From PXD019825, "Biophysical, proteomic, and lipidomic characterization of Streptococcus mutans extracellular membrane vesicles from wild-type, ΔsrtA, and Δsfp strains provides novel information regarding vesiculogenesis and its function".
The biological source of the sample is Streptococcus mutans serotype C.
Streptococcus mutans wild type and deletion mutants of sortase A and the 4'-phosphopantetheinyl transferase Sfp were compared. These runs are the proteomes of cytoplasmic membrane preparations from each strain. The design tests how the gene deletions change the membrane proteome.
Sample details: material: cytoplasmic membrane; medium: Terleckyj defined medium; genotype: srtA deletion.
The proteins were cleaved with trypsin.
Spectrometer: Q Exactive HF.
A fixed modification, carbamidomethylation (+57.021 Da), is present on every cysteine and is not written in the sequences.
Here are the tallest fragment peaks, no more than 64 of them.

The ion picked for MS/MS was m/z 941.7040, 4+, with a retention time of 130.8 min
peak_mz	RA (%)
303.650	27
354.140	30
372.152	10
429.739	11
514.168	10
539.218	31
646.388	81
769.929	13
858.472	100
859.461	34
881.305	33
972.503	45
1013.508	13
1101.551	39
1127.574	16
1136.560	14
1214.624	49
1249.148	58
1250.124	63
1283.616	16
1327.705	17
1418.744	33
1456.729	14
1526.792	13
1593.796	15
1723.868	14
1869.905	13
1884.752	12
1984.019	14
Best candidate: ENQCFSDLTATPFGNVLFEHEILENPDGTISLR
Confidence in the match: 0.90
Mods: only the fixed ones
Formula: C165H251N43O56S
Mass error: +0.9 ppm
Explained intensity: 61%
Cleavages seen: 11 of 32
Protein's organism: Streptococcus mutans
Neutral mass: 3762.787 Da
Residues the ladder does not order: E1-Q3, C4-D7, L8-T11, P12-L17, F18-E19, H20-E21, P26-D27, G28-R33
Peak identities: b3-H2O 354.140; b3 372.152; y8²⁺ 429.739; b4-H2O 514.168; y6 646.388; y8 858.472; b7 881.305; y9 972.503; y10 1101.551; y11 1214.624; y22²⁺ 1249.148; y12 1327.705; y14 1593.796; y16 1869.905